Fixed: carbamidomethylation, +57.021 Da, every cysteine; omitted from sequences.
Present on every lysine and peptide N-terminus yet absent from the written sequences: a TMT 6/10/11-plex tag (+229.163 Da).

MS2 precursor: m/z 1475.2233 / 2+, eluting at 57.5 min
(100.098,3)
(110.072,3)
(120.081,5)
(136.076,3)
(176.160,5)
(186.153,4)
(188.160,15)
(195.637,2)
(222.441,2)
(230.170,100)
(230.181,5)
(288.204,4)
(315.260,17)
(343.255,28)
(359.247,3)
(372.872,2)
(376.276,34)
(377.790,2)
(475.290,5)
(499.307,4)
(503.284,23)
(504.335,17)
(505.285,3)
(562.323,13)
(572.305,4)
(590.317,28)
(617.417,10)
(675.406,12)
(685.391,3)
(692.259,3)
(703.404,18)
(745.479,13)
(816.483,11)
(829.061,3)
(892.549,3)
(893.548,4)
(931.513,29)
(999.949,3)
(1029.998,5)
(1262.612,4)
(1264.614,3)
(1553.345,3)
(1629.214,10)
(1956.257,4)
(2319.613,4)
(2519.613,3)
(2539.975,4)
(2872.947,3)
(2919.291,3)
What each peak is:
ion	m/z
y1	376.276
y2	504.335
y3	617.417
y5	745.479
y6	892.549
b1	343.255
b2	503.284
b3	590.317
b4	703.404
b5	816.483
b6	931.513
b9	1262.612
y1-NH3	359.247
b3-H2O	572.305
b4-H2O	685.391
a1	315.260
a2	475.290
a3	562.323
a4	675.406
immonium F	120.081
immonium Y	136.076
intact tag	230.170
Interpretation: LCSLLDSEDYNTCEGAFGALQK - 99%
Mods: only the fixed ones
Molecular formula: C121[13C]8H203N29[15N]2O43S2
Error: +0.6 ppm
Explained intensity: 78%
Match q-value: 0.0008
Protein's organism: Mus musculus
Measured neutral mass: 2948.432 Da
Residues whose order the peaks leave open: S7-D9, Y10-A16, G18-A19

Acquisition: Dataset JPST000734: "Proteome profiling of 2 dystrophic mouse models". This one is from Mus musculus. The proteins had been digested by trypsin. Run on Q Exactive, fragmented with HCD.